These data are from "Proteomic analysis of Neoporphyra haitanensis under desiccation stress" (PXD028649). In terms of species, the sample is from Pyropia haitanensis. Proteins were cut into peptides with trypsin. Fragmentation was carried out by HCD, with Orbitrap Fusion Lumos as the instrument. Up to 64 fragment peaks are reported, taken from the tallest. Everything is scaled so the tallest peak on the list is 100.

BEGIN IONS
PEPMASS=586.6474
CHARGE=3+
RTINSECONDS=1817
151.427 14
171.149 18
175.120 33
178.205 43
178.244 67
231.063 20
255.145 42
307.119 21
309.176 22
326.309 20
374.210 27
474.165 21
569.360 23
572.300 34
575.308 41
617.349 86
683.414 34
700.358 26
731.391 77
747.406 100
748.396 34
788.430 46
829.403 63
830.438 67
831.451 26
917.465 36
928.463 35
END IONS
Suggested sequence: KQSEVQEVVNPIMTR
Confidence: 0.99
Modified residues: none
Chemical formula: C74H128N22O25S
Calculated monoisotopic mass: 1756.9142 Da
Mass error: +3.5 ppm
Backbone bonds with an ion: 7 of 14
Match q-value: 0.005
Order taken from the database: K1-V5, P11-T14
Ions assigned: [(175.120, "y1"), (617.349, "y5"), (309.176, "y5^2"), (731.391, "y6"), (572.300, "b5"), (700.358, "b6"), (829.403, "b7"), (928.463, "b8")]